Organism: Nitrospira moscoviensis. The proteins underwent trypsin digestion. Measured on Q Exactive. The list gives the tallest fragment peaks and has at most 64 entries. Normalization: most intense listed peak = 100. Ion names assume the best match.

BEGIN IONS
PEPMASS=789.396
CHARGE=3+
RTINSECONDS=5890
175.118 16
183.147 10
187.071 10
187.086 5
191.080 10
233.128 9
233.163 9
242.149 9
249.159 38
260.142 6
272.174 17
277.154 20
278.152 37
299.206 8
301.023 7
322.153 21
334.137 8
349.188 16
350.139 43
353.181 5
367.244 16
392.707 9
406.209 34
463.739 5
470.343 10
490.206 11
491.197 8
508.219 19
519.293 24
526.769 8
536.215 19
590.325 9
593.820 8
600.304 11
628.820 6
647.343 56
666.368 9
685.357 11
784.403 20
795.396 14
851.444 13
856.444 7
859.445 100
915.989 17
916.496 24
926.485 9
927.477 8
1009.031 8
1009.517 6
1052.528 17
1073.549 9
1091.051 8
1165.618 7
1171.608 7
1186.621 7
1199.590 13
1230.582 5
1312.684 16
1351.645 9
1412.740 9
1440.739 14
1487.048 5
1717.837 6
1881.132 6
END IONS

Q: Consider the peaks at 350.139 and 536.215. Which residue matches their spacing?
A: Subtraction gives 186.076, which matches the residue mass of tryptophan (W) (186.079).

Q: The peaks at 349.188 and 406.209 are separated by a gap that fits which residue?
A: A difference of 57.021 is observed; it matches glycine (G), residue mass 57.021.

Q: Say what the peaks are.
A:
187.071: b(2)
242.149: internal-LGA
260.142: y(2)-H2O
278.152: y(2)
349.188: y(3)
350.139: b(3)
367.244: internal-PLR
406.209: y(4)
508.219: a(4)
519.293: y(5)
536.215: b(4)
666.368: y(6)
859.445: b(7)
915.989: y(17)++
916.496: y(17)++ iso1
1009.031: y(18)++
1009.517: b(18)++
1351.645: y(13)

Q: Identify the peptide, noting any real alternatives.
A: ADYWIPLRPESDGSLFLGAMK
Probability: 0.99

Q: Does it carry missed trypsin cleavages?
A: No missed cleavages.

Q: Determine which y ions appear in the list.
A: y2, y3, y4, y5, y6, y13, y17 and y18.